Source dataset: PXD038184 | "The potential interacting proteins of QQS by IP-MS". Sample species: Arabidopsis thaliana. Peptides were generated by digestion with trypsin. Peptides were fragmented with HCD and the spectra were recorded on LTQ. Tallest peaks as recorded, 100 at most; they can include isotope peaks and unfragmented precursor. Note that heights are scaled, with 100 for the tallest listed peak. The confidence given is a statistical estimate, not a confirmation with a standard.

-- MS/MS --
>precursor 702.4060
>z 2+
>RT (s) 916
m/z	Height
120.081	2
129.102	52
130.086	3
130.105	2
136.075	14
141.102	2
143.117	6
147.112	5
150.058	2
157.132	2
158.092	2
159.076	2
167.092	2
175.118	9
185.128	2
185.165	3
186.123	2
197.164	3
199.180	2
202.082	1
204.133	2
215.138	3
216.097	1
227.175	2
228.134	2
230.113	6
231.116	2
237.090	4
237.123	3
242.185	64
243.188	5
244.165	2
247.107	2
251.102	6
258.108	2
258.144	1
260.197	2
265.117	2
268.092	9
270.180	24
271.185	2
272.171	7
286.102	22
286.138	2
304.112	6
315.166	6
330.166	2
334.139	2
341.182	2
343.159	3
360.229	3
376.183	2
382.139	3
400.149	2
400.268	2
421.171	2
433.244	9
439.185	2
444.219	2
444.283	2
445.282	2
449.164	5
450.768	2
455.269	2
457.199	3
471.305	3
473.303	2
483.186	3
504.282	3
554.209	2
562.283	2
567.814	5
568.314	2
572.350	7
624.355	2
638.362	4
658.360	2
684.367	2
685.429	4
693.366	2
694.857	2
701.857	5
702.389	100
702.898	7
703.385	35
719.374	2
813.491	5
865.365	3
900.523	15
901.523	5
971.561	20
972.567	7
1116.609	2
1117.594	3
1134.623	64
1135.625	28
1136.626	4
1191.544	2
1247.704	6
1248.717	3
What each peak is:
175.12  y1 +R
272.17  y2 +P
400.27  y3 +K
471.31  y4 +A
572.35  y5 +T
685.43  y6 +I
813.49  y7 +Q
900.52  y8 +S
450.77  y8++
971.56  y9 +A
1134.62  y10 +Y
567.81  y10++
1247.70  y11 +I
624.36  y11++
270.18  b2 +[Carbamidomethyl]-VI
433.24  b3 +Y
504.28  b4 +A
719.37  b6 +SQ
158.09  y1-NH3
1116.61  y10-H2O
1117.59  y10-NH3
129.10  a1
242.19  a2
159.08  int(AS)
215.14  int(IT)
216.10  int(SQ)
136.08  immonium Y
130.11  a1 13C
243.19  a2 13C
271.19  b2 13C
568.31  y10++ 13C
901.52  y8 13C
972.57  y9 13C
1135.63  y10 13C
1136.63  y10 13C2
1248.72  y11 13C
Assignment: [Carbamidomethyl]-VIYASQITAKPR
Estimated confidence: 0.70
Precursor neutral mass: 1402.797 Da